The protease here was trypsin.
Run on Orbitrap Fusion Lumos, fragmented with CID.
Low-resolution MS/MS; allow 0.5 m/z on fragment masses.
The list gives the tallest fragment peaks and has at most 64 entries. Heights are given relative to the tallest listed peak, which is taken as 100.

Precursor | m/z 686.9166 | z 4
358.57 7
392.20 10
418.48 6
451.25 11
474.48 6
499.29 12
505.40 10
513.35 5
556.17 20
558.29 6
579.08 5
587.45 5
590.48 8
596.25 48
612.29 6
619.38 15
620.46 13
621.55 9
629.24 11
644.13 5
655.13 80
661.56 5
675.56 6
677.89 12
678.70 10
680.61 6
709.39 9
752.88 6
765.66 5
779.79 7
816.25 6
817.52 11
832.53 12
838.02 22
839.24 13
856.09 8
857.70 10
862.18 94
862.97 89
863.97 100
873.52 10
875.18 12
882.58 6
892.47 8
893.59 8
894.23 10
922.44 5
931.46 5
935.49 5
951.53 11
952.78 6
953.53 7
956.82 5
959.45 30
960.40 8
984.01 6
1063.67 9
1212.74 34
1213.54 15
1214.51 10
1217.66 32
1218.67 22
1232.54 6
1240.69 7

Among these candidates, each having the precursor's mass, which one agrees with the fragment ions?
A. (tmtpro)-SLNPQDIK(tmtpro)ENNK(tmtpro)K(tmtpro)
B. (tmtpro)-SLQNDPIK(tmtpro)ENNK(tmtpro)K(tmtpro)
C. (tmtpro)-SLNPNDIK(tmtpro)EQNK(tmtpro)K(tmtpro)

A fits best.

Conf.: very strong, 99%
Ion assignments:
b1	392.20
y1	451.25
y3++	499.29
b2	505.40
y7+++	596.25
b3	619.38
y10+++	709.39
b8++	752.88
b9++	817.52
y7++	893.59
y8++	951.53
b6	959.45
b6 13C	960.40
y10++	1063.67
y5	1240.69